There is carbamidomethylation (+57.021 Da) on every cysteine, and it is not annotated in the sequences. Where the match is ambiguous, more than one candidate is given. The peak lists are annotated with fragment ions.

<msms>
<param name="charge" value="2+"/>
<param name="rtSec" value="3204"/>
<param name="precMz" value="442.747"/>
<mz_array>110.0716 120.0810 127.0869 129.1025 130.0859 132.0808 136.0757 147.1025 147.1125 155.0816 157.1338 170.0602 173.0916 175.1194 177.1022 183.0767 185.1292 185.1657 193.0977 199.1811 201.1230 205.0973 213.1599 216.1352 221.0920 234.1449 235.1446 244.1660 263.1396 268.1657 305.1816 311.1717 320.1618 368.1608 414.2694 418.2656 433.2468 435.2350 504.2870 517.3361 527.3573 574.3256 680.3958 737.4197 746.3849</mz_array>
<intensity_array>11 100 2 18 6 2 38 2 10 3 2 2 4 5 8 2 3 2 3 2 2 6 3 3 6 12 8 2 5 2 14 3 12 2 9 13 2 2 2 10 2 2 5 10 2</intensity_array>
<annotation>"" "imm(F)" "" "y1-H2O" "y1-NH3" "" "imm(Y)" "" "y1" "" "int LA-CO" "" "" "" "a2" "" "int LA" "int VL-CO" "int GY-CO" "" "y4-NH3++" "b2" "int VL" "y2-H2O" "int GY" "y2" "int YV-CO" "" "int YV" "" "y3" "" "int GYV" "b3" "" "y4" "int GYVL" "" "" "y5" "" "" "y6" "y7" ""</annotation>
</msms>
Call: FGYVLASK (prob. 99%)
Molecular formula: C43H65N9O11; Explained intensity: 84%; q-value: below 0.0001; Organism: Solanum lycopersicum

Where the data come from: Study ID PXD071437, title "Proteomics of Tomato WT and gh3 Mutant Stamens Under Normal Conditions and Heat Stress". The sample was sourced from Solanum lycopersicum. Protein digestion was performed with trypsin. The data come from Q Exactive.